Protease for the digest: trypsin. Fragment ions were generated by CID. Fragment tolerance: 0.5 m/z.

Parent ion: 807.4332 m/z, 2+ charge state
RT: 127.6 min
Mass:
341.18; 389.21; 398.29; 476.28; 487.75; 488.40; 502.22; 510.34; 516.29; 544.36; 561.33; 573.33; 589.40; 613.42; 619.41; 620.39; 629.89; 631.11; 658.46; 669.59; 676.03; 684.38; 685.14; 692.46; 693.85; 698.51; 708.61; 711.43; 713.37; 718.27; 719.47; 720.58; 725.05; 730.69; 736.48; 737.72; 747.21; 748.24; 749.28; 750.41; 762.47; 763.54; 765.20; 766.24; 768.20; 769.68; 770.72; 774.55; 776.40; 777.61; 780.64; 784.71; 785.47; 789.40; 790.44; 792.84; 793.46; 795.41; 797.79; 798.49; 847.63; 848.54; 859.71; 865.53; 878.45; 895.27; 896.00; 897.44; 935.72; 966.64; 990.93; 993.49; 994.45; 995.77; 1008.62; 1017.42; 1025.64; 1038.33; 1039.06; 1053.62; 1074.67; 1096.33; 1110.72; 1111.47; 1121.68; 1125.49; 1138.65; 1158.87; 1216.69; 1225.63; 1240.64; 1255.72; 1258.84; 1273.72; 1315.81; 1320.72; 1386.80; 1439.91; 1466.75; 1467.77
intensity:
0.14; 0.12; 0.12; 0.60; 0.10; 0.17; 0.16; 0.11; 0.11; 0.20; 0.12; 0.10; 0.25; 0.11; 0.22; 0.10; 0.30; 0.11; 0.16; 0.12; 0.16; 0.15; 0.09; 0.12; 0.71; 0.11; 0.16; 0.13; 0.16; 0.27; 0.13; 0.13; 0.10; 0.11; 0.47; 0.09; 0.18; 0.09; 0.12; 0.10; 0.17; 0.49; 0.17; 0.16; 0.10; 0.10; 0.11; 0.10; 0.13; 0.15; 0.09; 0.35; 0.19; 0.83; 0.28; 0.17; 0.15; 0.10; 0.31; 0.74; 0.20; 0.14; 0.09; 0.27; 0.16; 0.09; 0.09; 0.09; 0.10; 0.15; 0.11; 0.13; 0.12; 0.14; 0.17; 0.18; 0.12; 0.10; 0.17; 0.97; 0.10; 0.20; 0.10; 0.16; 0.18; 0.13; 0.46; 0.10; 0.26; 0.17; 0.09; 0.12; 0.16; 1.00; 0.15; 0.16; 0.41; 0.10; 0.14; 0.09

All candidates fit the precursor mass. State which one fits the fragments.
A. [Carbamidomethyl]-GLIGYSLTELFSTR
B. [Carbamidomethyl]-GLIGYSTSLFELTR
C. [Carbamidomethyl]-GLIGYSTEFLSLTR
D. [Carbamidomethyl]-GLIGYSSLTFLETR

The peptide is [Carbamidomethyl]-GLIGYSTEFLSLTR (C).

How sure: 0.90
Annotation: 341.18 is b3, 389.21 is y3, 398.29 is b4, 476.28 is y4, 561.33 is b5, 589.40 is y5, 693.85 is y12^2+, 736.48 is y6, 798.49 is precursor-H2O^2+, 865.53 is y7, 878.45 is b8, 966.64 is y8, 1025.64 is b9, 1053.62 is y9, 1138.65 is b10, 1216.69 is y10, 1225.63 is b11, 1255.72 is y11-H2O, 1273.72 is y11, 1320.72 is b12-H2O, 1386.80 is y12